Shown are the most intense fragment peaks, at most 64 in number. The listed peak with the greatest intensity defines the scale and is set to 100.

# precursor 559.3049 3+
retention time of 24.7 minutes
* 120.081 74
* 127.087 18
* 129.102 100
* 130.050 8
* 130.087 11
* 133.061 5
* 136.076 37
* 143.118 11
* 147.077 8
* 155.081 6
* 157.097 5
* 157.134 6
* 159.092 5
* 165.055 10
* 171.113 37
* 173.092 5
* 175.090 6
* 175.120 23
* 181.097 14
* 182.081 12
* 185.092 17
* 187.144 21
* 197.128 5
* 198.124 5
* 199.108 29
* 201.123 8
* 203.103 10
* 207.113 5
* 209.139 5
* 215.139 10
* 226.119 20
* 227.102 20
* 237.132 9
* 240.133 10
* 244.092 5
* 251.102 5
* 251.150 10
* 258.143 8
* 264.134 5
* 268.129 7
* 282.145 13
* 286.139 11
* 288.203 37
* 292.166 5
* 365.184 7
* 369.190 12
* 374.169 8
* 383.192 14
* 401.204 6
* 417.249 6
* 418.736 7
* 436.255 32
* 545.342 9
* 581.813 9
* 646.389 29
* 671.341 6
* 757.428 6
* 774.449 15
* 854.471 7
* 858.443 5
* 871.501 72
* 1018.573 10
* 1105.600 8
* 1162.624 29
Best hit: PTTTIGSFPQTKEIR 99%
Modified residues: none
Calculated monoisotopic mass: 1674.8941 Da
Mass error: -0.7 ppm
Matched intensity: 60%
Peptide ends: one end was not made by the enzyme
Fragment ions: 175.12: y1; 288.20: y2; 417.25: y3; 545.34: y4; 646.39: y5; 774.45: y6; 871.50: y7; 436.26: y7++; 1018.57: y8; 1105.60: y9; 1162.62: y10; 581.81: y10++; 199.11: b2; 401.20: b4; 757.43: y6-NH3; 854.47: y7-NH3; 181.10: b2-H2O; 282.15: b3-H2O; 383.19: b4-H2O; 171.11: a2; 185.09: TT-H2O internal; 187.14: TI-CO internal; 197.13: TI-H2O internal; 198.12: PQ-CO internal; 203.10: TT internal; 215.14: TI internal; 226.12: PQ internal; 240.13: KE-H2O internal; 258.14: KE internal; 120.08: imm F

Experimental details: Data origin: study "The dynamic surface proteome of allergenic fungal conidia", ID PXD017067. The sample: organism: Alternaria alternata; material: resting conidia. Enzyme used for proteolysis: trypsin. Analysis was carried out on Q Exactive.